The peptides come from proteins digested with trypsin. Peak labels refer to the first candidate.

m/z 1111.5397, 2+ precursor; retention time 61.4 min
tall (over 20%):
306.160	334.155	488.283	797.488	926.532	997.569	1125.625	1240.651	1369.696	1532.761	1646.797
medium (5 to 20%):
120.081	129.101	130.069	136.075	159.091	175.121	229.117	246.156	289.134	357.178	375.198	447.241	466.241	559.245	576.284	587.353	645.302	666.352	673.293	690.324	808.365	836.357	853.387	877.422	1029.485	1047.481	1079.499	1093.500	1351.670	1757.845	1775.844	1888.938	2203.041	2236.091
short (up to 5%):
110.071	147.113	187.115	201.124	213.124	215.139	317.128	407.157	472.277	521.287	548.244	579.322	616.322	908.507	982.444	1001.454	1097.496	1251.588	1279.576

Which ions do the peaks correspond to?
y1 175.121, y2 246.156, y3 375.198, y4 488.283, y5 587.353, y7 797.488, y8 926.532, y9 997.569, y10 1125.625, y11 1240.651, y12 1369.696, y13 1532.761, y14 1646.797, y15 1775.844, y16 1888.938, b2 334.155, b3 447.241, b4 576.284, b5 690.324, b6 853.387, y15-H2O 1757.845, b5-NH3 673.293, b6-NH3 836.357, a2 306.160, IEN internal 357.178, ENY internal 407.157, immonium F 120.081, immonium Y 136.075, immonium W 159.091

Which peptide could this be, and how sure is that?
WFIENYEDQAEPLVIEAR - 0.99

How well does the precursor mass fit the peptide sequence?
The theoretical m/z is 1111.5419, which gives an error of -1.9 ppm.